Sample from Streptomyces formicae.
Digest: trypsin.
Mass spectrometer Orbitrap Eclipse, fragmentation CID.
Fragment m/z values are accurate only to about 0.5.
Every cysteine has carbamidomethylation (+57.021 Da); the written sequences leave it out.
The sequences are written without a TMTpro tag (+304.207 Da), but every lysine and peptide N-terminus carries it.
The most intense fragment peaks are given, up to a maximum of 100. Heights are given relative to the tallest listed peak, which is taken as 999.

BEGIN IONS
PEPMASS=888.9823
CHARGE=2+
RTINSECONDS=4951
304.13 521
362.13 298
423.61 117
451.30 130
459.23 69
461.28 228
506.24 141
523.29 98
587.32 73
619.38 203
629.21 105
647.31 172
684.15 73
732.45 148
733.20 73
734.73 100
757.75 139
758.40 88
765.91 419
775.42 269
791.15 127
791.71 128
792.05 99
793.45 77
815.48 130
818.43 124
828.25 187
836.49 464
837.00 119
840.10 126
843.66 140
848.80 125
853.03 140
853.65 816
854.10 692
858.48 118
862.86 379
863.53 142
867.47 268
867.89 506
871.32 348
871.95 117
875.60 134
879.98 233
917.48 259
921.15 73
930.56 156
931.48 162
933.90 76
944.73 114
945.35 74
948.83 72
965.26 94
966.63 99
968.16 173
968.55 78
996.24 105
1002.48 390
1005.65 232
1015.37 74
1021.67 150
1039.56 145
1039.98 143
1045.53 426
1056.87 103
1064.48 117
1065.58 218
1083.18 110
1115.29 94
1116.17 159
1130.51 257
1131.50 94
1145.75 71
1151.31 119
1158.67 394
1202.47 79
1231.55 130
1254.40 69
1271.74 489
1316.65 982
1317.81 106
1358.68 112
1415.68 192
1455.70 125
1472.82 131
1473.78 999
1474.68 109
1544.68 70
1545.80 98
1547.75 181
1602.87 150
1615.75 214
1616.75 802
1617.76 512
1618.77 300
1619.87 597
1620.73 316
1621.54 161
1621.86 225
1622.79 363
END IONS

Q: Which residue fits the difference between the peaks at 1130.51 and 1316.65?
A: For a gap of 186.14, the match is tryptophan (W), with residue mass 186.08.

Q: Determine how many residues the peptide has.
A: Its length is 13 residues.

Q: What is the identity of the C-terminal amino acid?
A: Arginine, written R.

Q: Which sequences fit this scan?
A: GVWQAAQIISDER 0.99

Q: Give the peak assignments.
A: 304.13 = y2 | 362.13 = b1 | 461.28 = b2 | 506.24 = y4 | 619.38 = a3 | 647.31 = b3 | 732.45 = y6 | 758.40 = b4-NH3 | 775.42 = b4 | 818.43 = a5 | 879.98 = parent-H2O++ | 917.48 = b6 | 931.48 = y8 | 1002.48 = y9 | 1045.53 = b7 | 1130.51 = y10 | 1131.50 = y10 isotope | 1158.67 = b8 | 1271.74 = b9 | 1316.65 = y11 | 1317.81 = y11 isotope | 1358.68 = b10 | 1415.68 = y12 | 1455.70 = b11-H2O | 1473.78 = b11 | 1474.68 = b11 isotope | 1602.87 = b12

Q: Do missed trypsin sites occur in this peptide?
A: The peptide contains none.